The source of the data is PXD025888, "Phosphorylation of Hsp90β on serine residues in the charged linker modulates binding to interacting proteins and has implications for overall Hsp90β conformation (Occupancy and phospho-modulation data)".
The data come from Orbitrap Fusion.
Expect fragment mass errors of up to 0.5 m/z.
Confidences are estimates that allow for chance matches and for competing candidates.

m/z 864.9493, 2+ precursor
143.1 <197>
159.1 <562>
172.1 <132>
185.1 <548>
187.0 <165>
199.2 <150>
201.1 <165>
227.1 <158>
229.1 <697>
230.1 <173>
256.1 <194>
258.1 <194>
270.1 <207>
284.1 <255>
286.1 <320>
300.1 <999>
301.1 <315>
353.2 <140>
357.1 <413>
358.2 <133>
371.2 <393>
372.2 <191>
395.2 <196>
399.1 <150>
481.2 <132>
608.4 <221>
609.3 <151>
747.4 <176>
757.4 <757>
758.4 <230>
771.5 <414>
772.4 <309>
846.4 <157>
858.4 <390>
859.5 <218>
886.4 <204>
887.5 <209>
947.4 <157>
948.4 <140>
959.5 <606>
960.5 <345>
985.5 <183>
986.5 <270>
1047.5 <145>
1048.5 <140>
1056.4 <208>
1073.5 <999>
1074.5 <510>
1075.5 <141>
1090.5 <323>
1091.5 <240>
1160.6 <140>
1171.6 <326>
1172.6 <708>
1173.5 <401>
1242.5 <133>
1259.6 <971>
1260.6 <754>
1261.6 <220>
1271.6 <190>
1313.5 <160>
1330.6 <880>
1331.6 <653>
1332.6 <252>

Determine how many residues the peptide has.
15 residues.

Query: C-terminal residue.
Arginine, written R.

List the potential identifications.
IDAVAWNTTPYQLAR[Label:13C(6)15N(4)] (confident, 99%)

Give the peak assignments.
159.1 → immonium W
185.1 → y1
201.1 → a2
229.1 → b2
256.1 → y2
300.1 → b3
371.2 → a4
399.1 → b4
757.4 → y6
758.4 → y6 iso1
858.4 → y7
859.5 → y7 iso1
959.5 → y8
960.5 → y8 iso1
1073.5 → y9
1074.5 → y9 iso1
1259.6 → y10
1260.6 → y10 iso1
1330.6 → y11
1331.6 → y11 iso1

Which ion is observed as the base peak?
The peak at m/z 300.1 is b3: the first 3 residues (IDA), charge 1+.